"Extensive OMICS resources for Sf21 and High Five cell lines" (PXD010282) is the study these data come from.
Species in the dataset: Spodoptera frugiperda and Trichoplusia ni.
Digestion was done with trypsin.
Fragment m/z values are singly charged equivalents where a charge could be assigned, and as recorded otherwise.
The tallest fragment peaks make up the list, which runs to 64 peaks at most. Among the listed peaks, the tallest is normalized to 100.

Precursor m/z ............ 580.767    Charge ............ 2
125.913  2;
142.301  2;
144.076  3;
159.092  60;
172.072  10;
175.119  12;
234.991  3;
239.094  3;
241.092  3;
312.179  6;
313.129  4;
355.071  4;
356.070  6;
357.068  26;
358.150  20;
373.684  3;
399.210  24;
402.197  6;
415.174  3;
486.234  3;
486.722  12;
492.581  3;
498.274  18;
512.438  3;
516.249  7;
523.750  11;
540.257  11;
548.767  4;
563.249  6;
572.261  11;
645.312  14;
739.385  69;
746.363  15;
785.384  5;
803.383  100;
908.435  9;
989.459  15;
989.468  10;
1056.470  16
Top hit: NGWGTM[Oxidation]VSHR, probability 0.99
Monoisotopic mass: 1159.5193 Da | Explained intensity: 78% | Bonds covered: 9 of 9 | Order not shown by the fragments: none
Ion assignments:
y(7): 803.38
y(7)-CH4SO: 739.39
imm W: 159.09
y(3): 399.21
b(3): 358.15
y(4): 498.27
y(8): 989.46
y(6): 746.36
y(5): 645.31
y(1): 175.12
y(8)-NH3++: 486.72
y(9)++: 523.75
precursor-NH3++: 572.26
b(2): 172.07
y(2): 312.18
y(7)++: 402.20
y(7)-H2O: 785.38
precursor-CH4SO++: 548.77
b(4): 415.17
y(6)++: 373.68
y(8)-H2O++: 486.23
a(2): 144.08